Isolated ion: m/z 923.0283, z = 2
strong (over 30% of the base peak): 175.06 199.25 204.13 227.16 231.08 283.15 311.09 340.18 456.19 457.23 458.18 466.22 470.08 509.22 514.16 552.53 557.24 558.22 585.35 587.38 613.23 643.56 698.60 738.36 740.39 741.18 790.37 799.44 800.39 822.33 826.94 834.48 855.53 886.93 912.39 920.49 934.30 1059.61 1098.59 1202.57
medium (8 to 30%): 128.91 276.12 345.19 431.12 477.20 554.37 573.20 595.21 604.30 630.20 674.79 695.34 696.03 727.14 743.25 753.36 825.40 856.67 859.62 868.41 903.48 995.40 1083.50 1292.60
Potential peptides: {"LILVNSATSFSQQPIVK": "90%"}
Modifications: none; Formula: C84H141N21O25; Monoisotopic mass: 1844.0407 Da; Precursor mass error: +0.7 ppm; Explained intensity: 17%; Bonds covered: 5 of 16; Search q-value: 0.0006; Protein match: Alpha/beta hydrolase fold (Tery_1807, Q114L0); Protein positions: 111-127; Protein's organism: Trichodesmium erythraeum; Observed mass: 1844.042 Da
Fragment ions: 199.25 a_2 | 227.16 b_2 | 340.18 b_3 | 456.19 y_4 | 753.36 y_14²⁺ | 799.44 y_7 | 800.39 y_7 iso1 | 1292.60 y_12

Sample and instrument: The sample was obtained from Trichodesmium erythraeum IMS101. The sample: strain: IMS101. Cleavage enzyme: trypsin. The mass spectrometer used for acquisition was Orbitrap Fusion. Low-resolution MS/MS; allow 0.5 m/z on fragment masses.